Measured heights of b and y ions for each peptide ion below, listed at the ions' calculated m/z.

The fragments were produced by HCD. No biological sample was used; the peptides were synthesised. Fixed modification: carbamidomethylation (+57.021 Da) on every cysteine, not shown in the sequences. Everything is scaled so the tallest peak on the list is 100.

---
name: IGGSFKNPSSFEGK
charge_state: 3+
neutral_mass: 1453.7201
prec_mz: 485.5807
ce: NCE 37
peaks:
  - mz: 147.113
    intensity: 20
    assignment: "y1+"
  - mz: 171.113
    intensity: 25
    assignment: "b2+"
  - mz: 204.134
    intensity: 91
    assignment: "y2+"
  - mz: 228.134
    intensity: 5
    assignment: "b3+"
  - mz: 315.166
    intensity: 43
    assignment: "b4+"
  - mz: 333.177
    intensity: 31
    assignment: "y3+"
  - mz: 376.185
    intensity: 9
    assignment: "y7++"
  - mz: 462.235
    intensity: 4
    assignment: "b5+"
  - mz: 480.245
    intensity: 24
    assignment: "y4+"
  - mz: 497.254
    intensity: 6
    assignment: "y9++"
  - mz: 567.277
    intensity: 36
    assignment: "y5+"
  - mz: 570.788
    intensity: 1
    assignment: "y10++"
  - mz: 590.330
    intensity: 2
    assignment: "b6+"
  - mz: 614.304
    intensity: 2
    assignment: "y11++"
  - mz: 642.815
    intensity: 2
    assignment: "y12++"
  - mz: 654.309
    intensity: 28
    assignment: "y6+"
  - mz: 671.325
    intensity: 12
    assignment: "y13++"
  - mz: 704.373
    intensity: 6
    assignment: "b7+"
  - mz: 751.362
    intensity: 100
    assignment: "y7+"
  - mz: 865.405
    intensity: 35
    assignment: "y8+"
  - mz: 975.489
    intensity: 2
    assignment: "b10+"
  - mz: 993.500
    intensity: 10
    assignment: "y9+"
  - mz: 1140.568
    intensity: 2
    assignment: "y10+"

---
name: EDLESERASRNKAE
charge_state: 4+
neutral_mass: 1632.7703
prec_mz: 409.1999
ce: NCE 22
peaks:
  - mz: 148.060
    intensity: 2
    assignment: "y1+"
  - mz: 354.188
    intensity: 3
    assignment: "y9+++"
  - mz: 383.199
    intensity: 76
    assignment: "y10+++"
  - mz: 426.213
    intensity: 100
    assignment: "y11+++"
  - mz: 463.908
    intensity: 55
    assignment: "y12+++"
  - mz: 496.246
    intensity: 4
    assignment: "b13+++"
  - mz: 502.250
    intensity: 19
    assignment: "y13+++"
  - mz: 574.294
    intensity: 4
    assignment: "y10++"
  - mz: 638.816
    intensity: 4
    assignment: "y11++"

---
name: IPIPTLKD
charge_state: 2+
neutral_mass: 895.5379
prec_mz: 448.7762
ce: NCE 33
peaks:
  - mz: 134.045
    intensity: 1
    assignment: "y1+"
  - mz: 211.144
    intensity: 46
    assignment: "b2+"
  - mz: 262.140
    intensity: 15
    assignment: "y2+"
  - mz: 287.166
    intensity: 10
    assignment: "y5++"
  - mz: 324.228
    intensity: 4
    assignment: "b3+"
  - mz: 375.224
    intensity: 10
    assignment: "y3+"
  - mz: 392.234
    intensity: 9
    assignment: "y7++"
  - mz: 476.271
    intensity: 5
    assignment: "y4+"
  - mz: 522.329
    intensity: 5
    assignment: "b5+"
  - mz: 573.324
    intensity: 100
    assignment: "y5+"
  - mz: 635.413
    intensity: 2
    assignment: "b6+"
  - mz: 686.408
    intensity: 12
    assignment: "y6+"
  - mz: 783.461
    intensity: 17
    assignment: "y7+"

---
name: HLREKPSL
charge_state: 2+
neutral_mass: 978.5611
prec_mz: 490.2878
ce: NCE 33
peaks:
  - mz: 110.071
    intensity: 50
    assignment: "immonium H"
  - mz: 132.102
    intensity: 4
    assignment: "y1+"
  - mz: 219.134
    intensity: 10
    assignment: "y2+"
  - mz: 251.150
    intensity: 22
    assignment: "b2+"
  - mz: 316.187
    intensity: 58
    assignment: "y3+"
  - mz: 332.698
    intensity: 26
    assignment: "b5++"
  - mz: 381.224
    intensity: 47
    assignment: "b6++"
  - mz: 407.251
    intensity: 7
    assignment: "b3+"
  - mz: 424.741
    intensity: 72
    assignment: "b7++"
  - mz: 536.294
    intensity: 8
    assignment: "b4+"
  - mz: 664.389
    intensity: 100
    assignment: "b5+"
  - mz: 729.425
    intensity: 29
    assignment: "y6+"
  - mz: 842.509
    intensity: 38
    assignment: "y7+"

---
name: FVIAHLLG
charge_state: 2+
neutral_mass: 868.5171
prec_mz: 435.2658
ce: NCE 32
peaks:
  - mz: 189.123
    intensity: 18
    assignment: "y2+"
  - mz: 247.144
    intensity: 100
    assignment: "b2+"
  - mz: 284.666
    intensity: 17
    assignment: "b5++"
  - mz: 302.207
    intensity: 7
    assignment: "y3+"
  - mz: 312.197
    intensity: 4
    assignment: "y6++"
  - mz: 360.228
    intensity: 8
    assignment: "b3+"
  - mz: 431.265
    intensity: 10
    assignment: "b4+"
  - mz: 439.266
    intensity: 95
    assignment: "y4+"
  - mz: 510.303
    intensity: 50
    assignment: "y5+"
  - mz: 568.324
    intensity: 59
    assignment: "b5+"
  - mz: 623.388
    intensity: 95
    assignment: "y6+"
  - mz: 681.408
    intensity: 24
    assignment: "b6+"
  - mz: 722.456
    intensity: 28
    assignment: "y7+"

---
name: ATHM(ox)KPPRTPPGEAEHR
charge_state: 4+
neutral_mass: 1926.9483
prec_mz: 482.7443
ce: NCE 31
peaks:
  - mz: 156.593
    intensity: 22
    assignment: "y2++"
  - mz: 173.092
    intensity: 24
    assignment: "b2+"
  - mz: 175.119
    intensity: 41
    assignment: "y1+"
  - mz: 256.632
    intensity: 59
    assignment: "y4++"
  - mz: 310.151
    intensity: 17
    assignment: "b3+"
  - mz: 312.178
    intensity: 85
    assignment: "y2+"
  - mz: 321.154
    intensity: 10
    assignment: "y5++"
  - mz: 346.183
    intensity: 7
    assignment: "b9+++"
  - mz: 378.534
    intensity: 24
    assignment: "b10+++"
  - mz: 429.892
    intensity: 12
    assignment: "b12+++"
  - mz: 441.220
    intensity: 78
    assignment: "y3+"
  - mz: 448.565
    intensity: 29
    assignment: "y12+++"
  - mz: 457.186
    intensity: 12
    assignment: "b4+"
  - mz: 472.907
    intensity: 17
    assignment: "b13+++"
  - mz: 491.264
    intensity: 10
    assignment: "y13+++"
  - mz: 512.258
    intensity: 100
    assignment: "y4+"
  - mz: 540.275
    intensity: 22
    assignment: "y14+++"
  - mz: 567.298
    intensity: 12
    assignment: "b10++"
  - mz: 585.281
    intensity: 22
    assignment: "b5+"
  - mz: 585.962
    intensity: 39
    assignment: "y15+++"
  - mz: 623.818
    intensity: 20
    assignment: "y11++"
  - mz: 641.300
    intensity: 27
    assignment: "y5+"
  - mz: 644.335
    intensity: 54
    assignment: "b12++"
  - mz: 672.344
    intensity: 51
    assignment: "y12++"
  - mz: 698.322
    intensity: 39
    assignment: "y6+"
  - mz: 708.856
    intensity: 44
    assignment: "b13++"
  - mz: 736.392
    intensity: 22
    assignment: "y13++"
  - mz: 744.375
    intensity: 10
    assignment: "b14++"
  - mz: 795.374
    intensity: 10
    assignment: "y7+"

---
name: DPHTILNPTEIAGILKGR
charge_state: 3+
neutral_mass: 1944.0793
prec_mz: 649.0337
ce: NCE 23
peaks:
  - mz: 634.870
    intensity: 17
    assignment: "y12++"
  - mz: 691.412
    intensity: 50
    assignment: "y13++"
  - mz: 714.462
    intensity: 33
    assignment: "y7+"
  - mz: 747.954
    intensity: 33
    assignment: "y14++"
  - mz: 798.478
    intensity: 100
    assignment: "y15++"

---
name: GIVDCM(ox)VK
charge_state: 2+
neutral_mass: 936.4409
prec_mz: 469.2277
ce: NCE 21
peaks:
  - mz: 147.113
    intensity: 4
    assignment: "y1+"
  - mz: 171.113
    intensity: 29
    assignment: "b2+"
  - mz: 270.181
    intensity: 10
    assignment: "b3+"
  - mz: 384.175
    intensity: 51
    assignment: "y6++"
  - mz: 385.208
    intensity: 2
    assignment: "b4+"
  - mz: 393.217
    intensity: 1
    assignment: "y3+"
  - mz: 440.717
    intensity: 2
    assignment: "y7++"
  - mz: 553.247
    intensity: 12
    assignment: "y4+"
  - mz: 668.274
    intensity: 54
    assignment: "y5+"
  - mz: 767.343
    intensity: 100
    assignment: "y6+"
  - mz: 791.343
    intensity: 2
    assignment: "b7+"

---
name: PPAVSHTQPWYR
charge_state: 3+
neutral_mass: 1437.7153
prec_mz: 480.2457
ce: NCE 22
peaks:
  - mz: 175.119
    intensity: 2
    assignment: "y1+"
  - mz: 195.113
    intensity: 1
    assignment: "b2+"
  - mz: 295.158
    intensity: 7
    assignment: "b6++"
  - mz: 311.161
    intensity: 14
    assignment: "y4++"
  - mz: 338.182
    intensity: 2
    assignment: "y2+"
  - mz: 345.682
    intensity: 13
    assignment: "b7++"
  - mz: 409.711
    intensity: 53
    assignment: "b8++"
  - mz: 425.714
    intensity: 5
    assignment: "y6++"
  - mz: 452.250
    intensity: 3
    assignment: "b5+"
  - mz: 524.262
    intensity: 3
    assignment: "y3+"
  - mz: 537.759
    intensity: 3
    assignment: "y8++"
  - mz: 587.294
    intensity: 4
    assignment: "y9++"
  - mz: 589.309
    intensity: 11
    assignment: "b6+"
  - mz: 621.314
    intensity: 68
    assignment: "y4+"
  - mz: 622.812
    intensity: 17
    assignment: "y10++"
  - mz: 671.339
    intensity: 100
    assignment: "y11++"
  - mz: 690.357
    intensity: 3
    assignment: "b7+"
  - mz: 749.373
    intensity: 9
    assignment: "y5+"
  - mz: 818.416
    intensity: 4
    assignment: "b8+"
  - mz: 850.421
    intensity: 7
    assignment: "y6+"

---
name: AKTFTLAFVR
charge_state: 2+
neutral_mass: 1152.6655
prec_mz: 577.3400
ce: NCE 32
peaks:
  - mz: 175.119
    intensity: 7
    assignment: "y1+"
  - mz: 200.139
    intensity: 39
    assignment: "b2+"
  - mz: 274.187
    intensity: 2
    assignment: "y2+"
  - mz: 301.187
    intensity: 8
    assignment: "b3+"
  - mz: 421.256
    intensity: 5
    assignment: "y3+"
  - mz: 448.255
    intensity: 2
    assignment: "b4+"
  - mz: 492.293
    intensity: 13
    assignment: "y4+"
  - mz: 541.821
    intensity: 9
    assignment: "y9++"
  - mz: 605.377
    intensity: 14
    assignment: "y5+"
  - mz: 662.387
    intensity: 2
    assignment: "b6+"
  - mz: 706.425
    intensity: 30
    assignment: "y6+"
  - mz: 853.493
    intensity: 45
    assignment: "y7+"
  - mz: 954.541
    intensity: 100
    assignment: "y8+"